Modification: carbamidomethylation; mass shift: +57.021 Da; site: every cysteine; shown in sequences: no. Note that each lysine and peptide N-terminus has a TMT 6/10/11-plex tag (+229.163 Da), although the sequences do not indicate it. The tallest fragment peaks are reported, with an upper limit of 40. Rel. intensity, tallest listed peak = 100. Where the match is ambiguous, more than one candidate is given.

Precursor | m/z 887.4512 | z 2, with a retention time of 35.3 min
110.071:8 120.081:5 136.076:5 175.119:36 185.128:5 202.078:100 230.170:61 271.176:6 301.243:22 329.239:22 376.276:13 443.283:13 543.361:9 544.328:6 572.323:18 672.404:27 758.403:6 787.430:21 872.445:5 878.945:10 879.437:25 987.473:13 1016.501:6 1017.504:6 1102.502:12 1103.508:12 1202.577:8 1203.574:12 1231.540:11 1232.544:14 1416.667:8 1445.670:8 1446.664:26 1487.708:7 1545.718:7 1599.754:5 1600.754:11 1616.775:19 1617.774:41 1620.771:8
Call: VNEWNDDELAAIR
Estimated confidence: 99%
Runners-up: -
Modified residues: only the fixed ones; Precursor mass error: -1.0 ppm; Explained intensity: 54%; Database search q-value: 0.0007; Order taken from the database: L9-I12
What each peak is: 175.119 is y1, 543.361 is y5, 672.404 is y6, 787.430 is y7, 1016.501 is y9, 1202.577 is y10, 1445.670 is y12, 329.239 is b1, 443.283 is b2, 572.323 is b3, 758.403 is b4, 872.445 is b5, 987.473 is b6, 1102.502 is b7, 1231.540 is b8, 271.176 is y2-NH3, 301.243 is a1, 544.328 is a3, 878.945 is p-NH3^2, 185.128 is internal LA, 230.170 is intact tag, 1017.504 is y9 M+1, 1103.508 is b7 M+1, 1232.544 is b8 M+1

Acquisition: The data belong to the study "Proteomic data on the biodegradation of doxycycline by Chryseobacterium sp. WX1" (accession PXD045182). The analysed material came from Chryseobacterium sp. P567. Recorded for this sample: strain: WX1; material: cells; time: 24 h; medium: doxycycline degradation medium. Digestion was done with trypsin. Spectra were recorded on Orbitrap Exploris 480 using HCD fragmentation.